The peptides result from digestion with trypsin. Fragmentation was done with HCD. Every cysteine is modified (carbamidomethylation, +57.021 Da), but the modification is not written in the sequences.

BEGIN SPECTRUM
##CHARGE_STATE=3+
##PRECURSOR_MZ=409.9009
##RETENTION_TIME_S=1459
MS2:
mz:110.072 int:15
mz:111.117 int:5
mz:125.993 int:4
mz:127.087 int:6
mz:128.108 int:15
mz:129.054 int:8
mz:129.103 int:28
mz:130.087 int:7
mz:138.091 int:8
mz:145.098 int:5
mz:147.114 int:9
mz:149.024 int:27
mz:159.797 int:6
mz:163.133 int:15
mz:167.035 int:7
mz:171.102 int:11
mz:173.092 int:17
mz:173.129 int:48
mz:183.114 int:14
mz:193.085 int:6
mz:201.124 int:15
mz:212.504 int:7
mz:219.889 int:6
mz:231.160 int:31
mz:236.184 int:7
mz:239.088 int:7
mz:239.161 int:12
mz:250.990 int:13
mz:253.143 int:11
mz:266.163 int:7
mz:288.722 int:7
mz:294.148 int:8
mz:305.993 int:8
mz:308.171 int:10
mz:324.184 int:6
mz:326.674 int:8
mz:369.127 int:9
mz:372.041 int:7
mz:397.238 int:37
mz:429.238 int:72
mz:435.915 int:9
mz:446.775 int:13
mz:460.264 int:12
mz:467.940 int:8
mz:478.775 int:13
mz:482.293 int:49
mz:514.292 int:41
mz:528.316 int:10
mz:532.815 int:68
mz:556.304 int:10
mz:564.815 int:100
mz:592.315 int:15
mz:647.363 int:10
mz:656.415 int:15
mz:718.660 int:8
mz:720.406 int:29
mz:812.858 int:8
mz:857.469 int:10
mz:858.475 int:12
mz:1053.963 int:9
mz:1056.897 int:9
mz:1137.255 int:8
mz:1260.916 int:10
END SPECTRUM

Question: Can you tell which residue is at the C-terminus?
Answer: It is lysine (K).

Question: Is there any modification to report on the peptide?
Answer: Yes. What should be reported: oxidation on M10.

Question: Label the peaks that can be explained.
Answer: [(147.114, "y1"), (294.148, "y2"), (592.315, "y5"), (720.406, "y6"), (857.469, "y7"), (429.238, "y7++"), (478.775, "y8++"), (514.292, "y9++"), (564.815, "y10++"), (201.124, "b2"), (129.103, "y1-H2O"), (130.087, "y1-NH3"), (528.316, "y5-CH4SO"), (656.415, "y6-CH4SO"), (397.238, "y7-CH4SO++"), (446.775, "y8-CH4SO++"), (482.293, "y9-CH4SO++"), (532.815, "y10-CH4SO++"), (556.304, "y10-NH3++"), (183.114, "b2-H2O"), (173.129, "a2"), (308.171, "int. AVH"), (110.072, "Imm-H")]

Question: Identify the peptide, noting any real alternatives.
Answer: VTAVHKANIM[+15.9949]K
Confidence: high, 99%

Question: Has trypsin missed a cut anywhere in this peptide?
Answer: 1 skipped, after K6.

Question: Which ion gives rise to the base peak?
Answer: Ion y10++ is the peak at m/z 564.815: the last 10 residues (TAVHKANIMK), charge 2+.

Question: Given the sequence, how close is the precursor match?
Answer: The mass error is +0.3 ppm, as the calculated m/z is 409.9008.

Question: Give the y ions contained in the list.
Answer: y1, y2, y5, y6, y7, y8, y9 and y10.